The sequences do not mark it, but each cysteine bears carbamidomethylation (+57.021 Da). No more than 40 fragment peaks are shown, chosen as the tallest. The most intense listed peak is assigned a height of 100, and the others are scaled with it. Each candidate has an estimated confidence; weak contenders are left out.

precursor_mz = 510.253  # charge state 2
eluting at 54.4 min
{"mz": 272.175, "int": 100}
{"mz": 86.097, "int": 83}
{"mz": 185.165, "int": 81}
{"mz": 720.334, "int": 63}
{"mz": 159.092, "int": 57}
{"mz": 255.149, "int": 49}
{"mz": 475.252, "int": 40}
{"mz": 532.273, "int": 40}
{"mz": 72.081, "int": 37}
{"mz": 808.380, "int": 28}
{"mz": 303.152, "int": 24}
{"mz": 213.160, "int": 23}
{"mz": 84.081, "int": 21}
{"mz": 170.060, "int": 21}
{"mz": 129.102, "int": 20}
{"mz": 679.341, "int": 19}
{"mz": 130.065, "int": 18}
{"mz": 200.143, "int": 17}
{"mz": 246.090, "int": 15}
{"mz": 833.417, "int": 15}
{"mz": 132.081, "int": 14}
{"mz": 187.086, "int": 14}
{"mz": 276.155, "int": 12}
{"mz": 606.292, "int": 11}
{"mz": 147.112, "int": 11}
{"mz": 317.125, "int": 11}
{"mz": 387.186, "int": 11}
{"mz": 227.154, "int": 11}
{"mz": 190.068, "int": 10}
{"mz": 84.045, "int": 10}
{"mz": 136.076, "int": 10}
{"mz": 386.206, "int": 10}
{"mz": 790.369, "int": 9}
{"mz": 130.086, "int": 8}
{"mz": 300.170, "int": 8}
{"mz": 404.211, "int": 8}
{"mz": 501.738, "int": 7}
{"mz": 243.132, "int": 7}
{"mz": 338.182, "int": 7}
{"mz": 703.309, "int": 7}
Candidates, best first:
1. WINMAQEK	99%
Modifications: none | Formula: C45H70N12O13S | Share of listed intensity explained: 55% | Bonds covered: 7 of 7 | Protein's organism: Bacillus atrophaeus | Precursor neutral mass: 1018.491 Da | Residues the ladder does not order: none
Ions assigned:
y1 +K	147.112
y2 +E	276.155
y3 +Q	404.211
y4 +A	475.252
y5 +M	606.292
y6 +N	720.334
y7 +I	833.417
b2 +WI	300.170
y1-H2O	129.102
y1-NH3	130.086
y3-H2O	386.206
y3-NH3	387.186
y6-NH3	703.309
a2	272.175
precursor-NH3(2+)	501.738
int NM	246.090
int NMA	317.125
immonium E-H2O	84.045
immonium K-NH3	84.081
immonium L/I	86.097
immonium W	159.092

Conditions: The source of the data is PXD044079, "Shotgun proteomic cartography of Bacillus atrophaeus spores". Species sampled: Bacillus atrophaeus ATCC 9372. The sample: strain: ATCC 9372; material: spores; extract: SDS-PAGE single band, trypsin digest. Proteins were digested with trypsin. Mass spectrometer: Q Exactive HF.